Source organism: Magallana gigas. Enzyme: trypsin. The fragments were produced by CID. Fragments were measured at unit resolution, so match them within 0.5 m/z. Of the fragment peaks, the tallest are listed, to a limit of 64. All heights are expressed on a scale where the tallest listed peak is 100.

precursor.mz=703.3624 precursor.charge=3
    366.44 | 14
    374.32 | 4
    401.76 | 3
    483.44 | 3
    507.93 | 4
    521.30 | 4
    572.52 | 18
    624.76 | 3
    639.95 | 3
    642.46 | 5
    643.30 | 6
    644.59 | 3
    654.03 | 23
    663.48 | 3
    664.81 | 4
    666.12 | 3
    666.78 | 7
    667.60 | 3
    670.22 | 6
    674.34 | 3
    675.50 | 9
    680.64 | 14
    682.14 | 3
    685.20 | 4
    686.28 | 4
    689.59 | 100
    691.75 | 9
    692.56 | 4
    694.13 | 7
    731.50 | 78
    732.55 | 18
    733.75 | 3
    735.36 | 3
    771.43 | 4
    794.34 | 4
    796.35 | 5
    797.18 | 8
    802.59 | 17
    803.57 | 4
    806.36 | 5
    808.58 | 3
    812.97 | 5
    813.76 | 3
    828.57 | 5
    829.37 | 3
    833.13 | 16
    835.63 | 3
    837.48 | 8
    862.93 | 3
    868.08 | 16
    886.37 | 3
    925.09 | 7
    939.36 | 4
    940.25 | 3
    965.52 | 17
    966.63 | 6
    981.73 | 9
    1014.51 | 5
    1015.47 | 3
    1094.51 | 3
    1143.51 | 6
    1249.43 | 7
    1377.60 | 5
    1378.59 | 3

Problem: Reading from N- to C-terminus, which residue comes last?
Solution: That is lysine (K).

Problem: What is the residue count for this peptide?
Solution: The peptide is 18 residues long.

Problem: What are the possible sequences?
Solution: KIEEAAEGWEYAPLFNLK
Chance of being right: 99%

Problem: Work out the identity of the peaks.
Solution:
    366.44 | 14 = y6^2
    374.32 | 4 = y3
    401.76 | 3 = n/a
    483.44 | 3 = n/a
    507.93 | 4 = b9^2
    521.30 | 4 = y4
    572.52 | 18 = b10^2
    624.76 | 3 = n/a
    639.95 | 3 = n/a
    642.46 | 5 = b6
    643.30 | 6 = n/a
    644.59 | 3 = n/a
    654.03 | 23 = b11^2
    663.48 | 3 = n/a
    664.81 | 4 = n/a
    666.12 | 3 = n/a
    666.78 | 7 = n/a
    667.60 | 3 = n/a
    670.22 | 6 = n/a
    674.34 | 3 = n/a
    675.50 | 9 = n/a
    680.64 | 14 = b12-H2O^2
    682.14 | 3 = n/a
    685.20 | 4 = n/a
    686.28 | 4 = n/a
    689.59 | 100 = b12^2
    691.75 | 9 = n/a
    692.56 | 4 = n/a
    694.13 | 7 = n/a
    731.50 | 78 = y6
    732.55 | 18 = y6 isotope
    733.75 | 3 = n/a
    735.36 | 3 = n/a
    771.43 | 4 = b7
    794.34 | 4 = n/a
    796.35 | 5 = n/a
    797.18 | 8 = n/a
    802.59 | 17 = y7
    803.57 | 4 = y7 isotope
    806.36 | 5 = n/a
    808.58 | 3 = n/a
    812.97 | 5 = n/a
    813.76 | 3 = n/a
    828.57 | 5 = b8
    829.37 | 3 = b8 isotope
    833.13 | 16 = n/a
    835.63 | 3 = n/a
    837.48 | 8 = n/a
    862.93 | 3 = n/a
    868.08 | 16 = b15^2
    886.37 | 3 = n/a
    925.09 | 7 = n/a
    939.36 | 4 = n/a
    940.25 | 3 = n/a
    965.52 | 17 = y8
    966.63 | 6 = y8 isotope
    981.73 | 9 = b17^2 or y17-H2O^2
    1014.51 | 5 = b9
    1015.47 | 3 = b9 isotope
    1094.51 | 3 = y9
    1143.51 | 6 = b10
    1249.43 | 7 = n/a
    1377.60 | 5 = b12
    1378.59 | 3 = b12 isotope

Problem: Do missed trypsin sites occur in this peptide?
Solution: Cleavage did not occur after K1; the total is 1.